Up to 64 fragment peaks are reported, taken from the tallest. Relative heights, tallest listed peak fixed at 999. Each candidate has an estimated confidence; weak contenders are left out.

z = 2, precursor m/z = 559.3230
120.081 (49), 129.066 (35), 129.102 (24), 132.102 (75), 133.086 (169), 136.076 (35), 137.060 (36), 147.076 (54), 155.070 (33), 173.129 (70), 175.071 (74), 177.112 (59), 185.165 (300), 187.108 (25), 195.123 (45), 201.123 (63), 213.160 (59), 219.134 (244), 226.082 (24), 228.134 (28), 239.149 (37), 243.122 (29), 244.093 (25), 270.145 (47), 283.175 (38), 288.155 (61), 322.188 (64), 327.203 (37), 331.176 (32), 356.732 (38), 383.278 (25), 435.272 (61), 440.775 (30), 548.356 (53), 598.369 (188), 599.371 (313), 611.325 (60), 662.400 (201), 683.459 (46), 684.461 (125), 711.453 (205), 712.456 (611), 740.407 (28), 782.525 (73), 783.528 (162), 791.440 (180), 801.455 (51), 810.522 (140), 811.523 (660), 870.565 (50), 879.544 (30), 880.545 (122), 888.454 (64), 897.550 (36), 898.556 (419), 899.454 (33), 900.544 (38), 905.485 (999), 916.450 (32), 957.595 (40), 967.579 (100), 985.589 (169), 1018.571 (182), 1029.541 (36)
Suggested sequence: VLNENLLRF (0.99)
Modified residues: none
Elemental formula: C51H84N14O14
Monoisotopic mass: 1116.6291 Da
Matched intensity: 30%
Backbone bonds with an ion: 7 of 8
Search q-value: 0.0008
From protein: Alpha-S1-casein (CSN1S1, P02662)
Protein positions: 30-38
Organism: Bos taurus
Peak identities:
* 120.08 = Imm-F
* 185.17 = a2
* 213.16 = b2
* 322.19 = y2
* 327.20 = b3
* 435.27 = y3
* 548.36 = y4
* 662.40 = y5
* 791.44 = y6
* 888.45 = y7-NH3
* 905.49 = y7
* 1018.57 = y8
Probably mixed in: RLISQIVSSI, charge 2, m/z 558.34; its peaks: y1 132.10, y2 219.13, b3 383.28, b5 598.37, b6 711.45, b7 810.52, b8 897.55

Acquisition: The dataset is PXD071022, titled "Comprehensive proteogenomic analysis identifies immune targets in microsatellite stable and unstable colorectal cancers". Organism: Homo sapiens. The peptides went into the measurement without being digested by a protease. Tandem mass spectra were obtained on Orbitrap Ascend.